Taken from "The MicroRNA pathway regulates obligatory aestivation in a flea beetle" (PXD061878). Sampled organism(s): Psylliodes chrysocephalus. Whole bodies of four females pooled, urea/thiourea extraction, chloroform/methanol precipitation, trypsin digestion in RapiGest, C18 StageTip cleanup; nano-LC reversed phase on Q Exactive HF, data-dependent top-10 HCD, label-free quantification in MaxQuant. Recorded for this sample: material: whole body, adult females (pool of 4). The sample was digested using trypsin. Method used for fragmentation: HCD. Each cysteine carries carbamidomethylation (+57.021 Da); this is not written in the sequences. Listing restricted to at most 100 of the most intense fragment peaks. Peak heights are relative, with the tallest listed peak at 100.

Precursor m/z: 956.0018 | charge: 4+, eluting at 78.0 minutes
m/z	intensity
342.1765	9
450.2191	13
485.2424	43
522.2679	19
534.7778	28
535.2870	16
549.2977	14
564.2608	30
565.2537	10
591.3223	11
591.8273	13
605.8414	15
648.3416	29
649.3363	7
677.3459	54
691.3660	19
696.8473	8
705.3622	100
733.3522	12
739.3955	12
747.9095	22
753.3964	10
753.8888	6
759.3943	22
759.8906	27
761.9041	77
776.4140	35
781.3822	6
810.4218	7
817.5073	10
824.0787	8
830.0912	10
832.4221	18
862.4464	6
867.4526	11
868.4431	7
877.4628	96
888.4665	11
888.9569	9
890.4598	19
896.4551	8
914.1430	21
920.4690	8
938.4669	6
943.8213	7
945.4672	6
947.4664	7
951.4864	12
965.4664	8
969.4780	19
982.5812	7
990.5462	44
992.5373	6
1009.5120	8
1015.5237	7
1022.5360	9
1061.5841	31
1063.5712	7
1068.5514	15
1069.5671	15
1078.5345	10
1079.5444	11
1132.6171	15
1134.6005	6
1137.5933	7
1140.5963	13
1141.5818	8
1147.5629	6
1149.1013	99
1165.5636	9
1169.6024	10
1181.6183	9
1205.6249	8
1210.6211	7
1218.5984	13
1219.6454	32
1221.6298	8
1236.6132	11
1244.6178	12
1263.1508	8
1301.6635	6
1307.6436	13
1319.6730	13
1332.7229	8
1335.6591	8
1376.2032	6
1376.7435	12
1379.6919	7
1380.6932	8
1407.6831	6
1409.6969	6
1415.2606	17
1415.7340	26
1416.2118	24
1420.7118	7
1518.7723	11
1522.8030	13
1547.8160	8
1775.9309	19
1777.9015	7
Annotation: {"y4": 450.2191, "y5": 564.2608, "y6": 677.3459, "y7": 776.4140, "y8": 877.4628, "y9": 990.5462, "y10": 1061.5841, "y11": 1132.6171, "y12": 1219.6454, "y13": 1332.7229, "y15": 1547.8160, "y17": 1775.9309, "y17++": 888.4665, "y22++": 1149.1013, "y23++": 1205.6249, "y24++": 1263.1508, "b10": 1069.5671, "b10++": 535.2870, "b11++": 591.8273, "b21++": 1137.5933, "b24++": 1301.6635, "b26++": 1380.6932, "b27++": 1416.2118, "y7-NH3": 759.3943, "y22-NH3++": 1140.5963, "b20-NH3++": 1063.5712, "b23-NH3++": 1236.6132, "precursor-H2O++++": 951.4864, "internal PTSVH": 522.2679}
Putative peptide: AELPSHVVHVLNN[Deamidated]LPTSVHPMSQLSAAITVLNSESK
Confidence in the match: 0.40
Also possible: AELPSHVVHVLN[Deamidated]NLPTSVHPMSQLSAAITVLNSESK (confidence 0.30); AELPSHVVHVLNNLPTSVHPMSQLSAAITVLNSESK picked at isotope +1 (confidence 0.15)
Source protein: Citrate synthase (PSYICH_LOCUS8557, A0A9P0CYN4)
Location: 148-183
Organism: Psylliodes chrysocephalus
Measured neutral mass: 3819.978 Da